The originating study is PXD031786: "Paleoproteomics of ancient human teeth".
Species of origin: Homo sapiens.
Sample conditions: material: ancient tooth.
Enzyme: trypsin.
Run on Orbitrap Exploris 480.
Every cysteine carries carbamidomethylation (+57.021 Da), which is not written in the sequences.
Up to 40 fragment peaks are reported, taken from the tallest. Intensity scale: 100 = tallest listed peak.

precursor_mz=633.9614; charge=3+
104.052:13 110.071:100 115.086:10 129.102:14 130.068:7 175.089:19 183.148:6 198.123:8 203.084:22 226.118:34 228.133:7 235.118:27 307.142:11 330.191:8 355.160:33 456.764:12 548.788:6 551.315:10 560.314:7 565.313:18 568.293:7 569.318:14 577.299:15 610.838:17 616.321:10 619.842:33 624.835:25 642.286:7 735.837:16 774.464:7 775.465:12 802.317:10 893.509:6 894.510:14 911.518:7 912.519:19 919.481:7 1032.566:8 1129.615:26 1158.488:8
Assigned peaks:
307.142,y2 +CK
642.286,y5 +STF
802.317,y6 +C
1158.488,y9 +ENL
735.837,y12++ +PSK
203.084,b2 +MA
129.102,y1-H2O
175.089,a2
104.052,immonium M
Sequences that fit:
1. MAINPSKENLCSTFCK	fairly high
Modifications: only the fixed ones | Molecular formula: C79H130N22O26S3 | Monoisotopic mass: 1898.8689 Da | Explained intensity: 19% | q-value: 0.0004 | Protein's organism: Bos taurus | Peptide ends: one end was not made by the enzyme | Order taken from the database: M1-A2, I3-N4, P5-K7, E8-L10, S12-F14, C15-K16